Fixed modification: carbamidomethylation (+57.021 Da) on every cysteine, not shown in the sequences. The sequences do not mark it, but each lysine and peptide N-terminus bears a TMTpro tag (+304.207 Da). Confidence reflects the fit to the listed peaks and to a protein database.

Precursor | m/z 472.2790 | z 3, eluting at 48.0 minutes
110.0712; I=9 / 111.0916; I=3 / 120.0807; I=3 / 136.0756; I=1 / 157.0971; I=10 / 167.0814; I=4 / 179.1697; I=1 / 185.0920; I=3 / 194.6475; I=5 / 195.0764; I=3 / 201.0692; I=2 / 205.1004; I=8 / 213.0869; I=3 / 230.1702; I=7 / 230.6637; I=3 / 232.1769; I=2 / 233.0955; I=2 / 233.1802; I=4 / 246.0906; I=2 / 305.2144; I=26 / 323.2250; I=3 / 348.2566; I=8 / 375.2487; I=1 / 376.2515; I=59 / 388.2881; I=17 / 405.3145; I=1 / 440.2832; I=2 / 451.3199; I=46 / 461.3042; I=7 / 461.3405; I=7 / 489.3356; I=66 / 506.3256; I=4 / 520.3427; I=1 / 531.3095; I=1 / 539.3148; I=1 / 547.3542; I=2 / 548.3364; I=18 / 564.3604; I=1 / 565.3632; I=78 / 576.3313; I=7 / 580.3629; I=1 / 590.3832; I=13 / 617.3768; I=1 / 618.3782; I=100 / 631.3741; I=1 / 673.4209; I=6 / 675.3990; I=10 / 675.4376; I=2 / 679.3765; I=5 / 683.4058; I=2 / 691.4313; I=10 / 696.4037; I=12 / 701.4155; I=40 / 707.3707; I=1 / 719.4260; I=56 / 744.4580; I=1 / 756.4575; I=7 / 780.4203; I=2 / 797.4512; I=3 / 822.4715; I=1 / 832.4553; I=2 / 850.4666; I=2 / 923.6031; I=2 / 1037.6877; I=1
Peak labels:
  451.3199 y1 +K
  565.3632 y2 +N
  696.4037 y3 +M
  797.4512 y4 +T
  376.2515 b1 +A
  489.3356 b2 +L
  618.3782 b3 +E
  719.4260 b4 +T
  850.4666 b5 +M
  547.3542 y2-H2O
  548.3364 y2-NH3
  679.3765 y3-NH3
  780.4203 y4-NH3
  701.4155 b4-H2O
  832.4553 b5-H2O
  348.2566 a1
  461.3405 a2
  590.3832 a3
  691.4313 a4
  822.4715 a5
  205.1004 internal TM-CO
  233.0955 internal TM
  246.0906 internal MN
  305.2144 intact tag
Candidate sequences: {"ALETMNK": "99%"}
Modifications: only the fixed ones
Molecular formula: C49[13C]14H109N11[15N]4O18S
Theoretical neutral mass: 1413.8147 Da
Mass error: +0.3 ppm
Share of listed intensity explained: 79%

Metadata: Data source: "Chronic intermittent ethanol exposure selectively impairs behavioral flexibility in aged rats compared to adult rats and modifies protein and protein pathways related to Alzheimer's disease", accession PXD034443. Sample species: Rattus norvegicus. The digest was prepared with trypsin. For these measurements the instrument was Q Exactive HF.